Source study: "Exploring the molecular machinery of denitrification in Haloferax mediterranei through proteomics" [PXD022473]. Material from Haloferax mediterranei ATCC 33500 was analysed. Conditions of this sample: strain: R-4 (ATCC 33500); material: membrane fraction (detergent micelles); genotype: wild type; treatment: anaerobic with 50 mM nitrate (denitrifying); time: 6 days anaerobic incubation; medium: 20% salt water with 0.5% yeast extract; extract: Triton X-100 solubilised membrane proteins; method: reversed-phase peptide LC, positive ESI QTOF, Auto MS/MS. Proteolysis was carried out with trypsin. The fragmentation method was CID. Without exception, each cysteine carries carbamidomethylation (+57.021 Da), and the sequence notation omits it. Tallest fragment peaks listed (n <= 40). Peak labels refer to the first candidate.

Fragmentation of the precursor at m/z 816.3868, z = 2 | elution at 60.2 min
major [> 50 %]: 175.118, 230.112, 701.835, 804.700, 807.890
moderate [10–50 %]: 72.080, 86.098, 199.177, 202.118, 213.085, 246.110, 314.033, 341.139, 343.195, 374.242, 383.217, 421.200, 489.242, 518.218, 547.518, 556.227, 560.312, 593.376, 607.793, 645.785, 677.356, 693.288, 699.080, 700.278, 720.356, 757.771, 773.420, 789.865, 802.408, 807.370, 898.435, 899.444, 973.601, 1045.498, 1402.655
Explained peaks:
y1 +R: 175.118
y3 +AH: 383.217
y8: 898.435
y9 +F: 1045.498
y12 +LDE: 1402.655
y12^2+: 701.835
b2 +TQ: 230.112
b3 +L: 343.195
b2-NH3: 213.085
a2: 202.118
precursor-H2O^2+: 807.370
imm L/I: 86.098
y8 isotope: 899.444
Proposed peptide: TQLDEFSDELAAHR [strong]
Formula: C69H106N20O26
Calculated mass: 1630.7587 Da
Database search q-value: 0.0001
From protein: Citrate synthase (citZ, I3R1Q7)
Precursor neutral mass: 1630.759 Da